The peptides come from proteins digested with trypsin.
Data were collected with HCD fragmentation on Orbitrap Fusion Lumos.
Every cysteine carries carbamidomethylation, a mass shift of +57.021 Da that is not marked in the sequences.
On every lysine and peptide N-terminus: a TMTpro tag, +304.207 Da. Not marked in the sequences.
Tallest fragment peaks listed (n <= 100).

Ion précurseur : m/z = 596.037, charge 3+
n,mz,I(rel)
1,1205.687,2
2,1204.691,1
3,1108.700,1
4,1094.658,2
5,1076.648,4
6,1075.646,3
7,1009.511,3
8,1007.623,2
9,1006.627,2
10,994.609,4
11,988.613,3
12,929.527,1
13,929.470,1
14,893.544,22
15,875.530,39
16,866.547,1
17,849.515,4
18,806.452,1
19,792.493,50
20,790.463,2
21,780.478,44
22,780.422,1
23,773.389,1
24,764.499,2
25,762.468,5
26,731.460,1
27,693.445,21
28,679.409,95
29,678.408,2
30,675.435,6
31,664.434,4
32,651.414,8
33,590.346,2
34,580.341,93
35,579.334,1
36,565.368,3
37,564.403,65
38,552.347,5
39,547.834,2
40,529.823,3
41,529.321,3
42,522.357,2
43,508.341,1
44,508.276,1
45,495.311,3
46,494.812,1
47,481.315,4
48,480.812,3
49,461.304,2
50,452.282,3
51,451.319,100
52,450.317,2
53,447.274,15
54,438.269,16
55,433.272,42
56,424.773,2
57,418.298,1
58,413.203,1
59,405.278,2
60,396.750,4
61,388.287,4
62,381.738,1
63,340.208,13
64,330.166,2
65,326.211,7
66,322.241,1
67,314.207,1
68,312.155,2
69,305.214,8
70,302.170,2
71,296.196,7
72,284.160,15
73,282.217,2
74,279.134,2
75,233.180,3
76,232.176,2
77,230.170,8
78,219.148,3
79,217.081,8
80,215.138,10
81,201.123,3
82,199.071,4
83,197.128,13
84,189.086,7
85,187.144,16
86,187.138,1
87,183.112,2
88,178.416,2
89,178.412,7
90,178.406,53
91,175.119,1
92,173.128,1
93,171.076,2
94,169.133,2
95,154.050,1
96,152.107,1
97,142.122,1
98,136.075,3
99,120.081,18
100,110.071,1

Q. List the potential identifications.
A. QFVLTLSELK
Certainty: almost certain, 99%

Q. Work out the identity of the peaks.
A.
451.319	y1
679.409	b3
580.341	b2
564.403	y2
792.493	b4
780.478	y4
433.272	b1
875.530	b5-H2O
893.544	b5
693.445	y3
120.081	imm(F)
187.144	int LT-CO
284.160	int TLS-H2O
197.128	int LT-H2O
215.138	int LT
305.214	cleaved tag
217.081	int SE
651.414	a3
189.086	int SE-CO
296.196	int VLT-H2O
675.435	y3-H2O
552.347	a2
762.468	y4-H2O
1076.648	b7-H2O 13C
199.071	int SE-H2O
994.609	y6
1075.646	b7-H2O
988.613	b6-H2O
201.123	int LS
312.155	int LSE-H2O
183.112	int LS-H2O
302.170	int TLS
330.166	int LSE
764.499	a4
405.278	a1
1006.627	b6
1007.623	b6 13C
314.207	int VLT
173.128	int LS-CO
1204.691	b8-H2O
381.738	y4-H2O++

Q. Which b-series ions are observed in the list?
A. b1, b2, b3, b4, b5 and b6.

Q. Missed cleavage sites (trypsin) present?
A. It has none.

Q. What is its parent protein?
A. DNA-directed RNA polymerase III subunit RPC5 (POLR3E, Q9NVU0), residues 573 to 582.

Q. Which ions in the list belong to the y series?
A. y1, y2, y3, y4 and y6.